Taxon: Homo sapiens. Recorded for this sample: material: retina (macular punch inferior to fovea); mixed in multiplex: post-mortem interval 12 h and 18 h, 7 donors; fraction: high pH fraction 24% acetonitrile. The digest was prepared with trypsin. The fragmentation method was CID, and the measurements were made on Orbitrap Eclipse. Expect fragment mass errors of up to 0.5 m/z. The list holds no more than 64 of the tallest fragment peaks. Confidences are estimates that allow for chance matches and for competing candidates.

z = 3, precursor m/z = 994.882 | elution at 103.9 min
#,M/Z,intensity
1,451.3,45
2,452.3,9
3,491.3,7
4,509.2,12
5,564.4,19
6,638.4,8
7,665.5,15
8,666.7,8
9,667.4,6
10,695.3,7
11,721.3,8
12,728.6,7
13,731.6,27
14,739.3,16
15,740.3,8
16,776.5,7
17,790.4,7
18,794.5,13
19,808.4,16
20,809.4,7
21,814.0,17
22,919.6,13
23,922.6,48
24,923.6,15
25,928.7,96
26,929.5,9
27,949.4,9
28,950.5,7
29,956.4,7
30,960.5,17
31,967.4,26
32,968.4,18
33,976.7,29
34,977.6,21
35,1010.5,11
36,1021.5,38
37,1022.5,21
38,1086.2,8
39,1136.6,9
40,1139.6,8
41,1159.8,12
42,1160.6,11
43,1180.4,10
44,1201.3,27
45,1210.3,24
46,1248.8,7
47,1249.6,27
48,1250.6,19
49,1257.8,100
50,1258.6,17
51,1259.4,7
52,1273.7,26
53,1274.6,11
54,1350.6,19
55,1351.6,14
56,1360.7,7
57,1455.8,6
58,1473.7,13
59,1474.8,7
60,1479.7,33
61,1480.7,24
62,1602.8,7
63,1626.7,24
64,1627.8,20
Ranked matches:
- (+304.21)-EDQLGLSLLSLEQLESEETLK(+304.21), 99%
Modified residues: a TMTpro tag on the N-terminus and a TMTpro tag on K21; Molecular formula: C118[13C]14H222N26[15N]4O46; Monoisotopic mass: 2981.6306 Da; Intensity explained: 43%; Cleavages seen: 12 of 20; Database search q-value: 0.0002; Organism: Homo sapiens; Order not shown by the fragments: E1-L4, G5-L6, S7-L9, Q13-L14, S16-E17
Labelled peaks: [(451.3, "y1"), (452.3, "y1 iso1"), (564.4, "y2"), (665.5, "y3"), (728.6, "b11-H2O^2+"), (776.5, "y4-H2O"), (790.4, "b4"), (794.5, "y4"), (922.6, "b14^2+"), (960.5, "b6"), (1010.5, "y6"), (1021.5, "b16-H2O^2+"), (1086.2, "b17-H2O^2+"), (1139.6, "y7"), (1159.8, "b18^2+"), (1201.3, "b19-H2O^2+"), (1210.3, "b19^2+"), (1257.8, "b20-H2O^2+"), (1273.7, "b9"), (1274.6, "b9 iso1"), (1360.7, "b10"), (1455.8, "b11-H2O"), (1473.7, "b11"), (1474.8, "b11 iso1"), (1602.8, "b12")]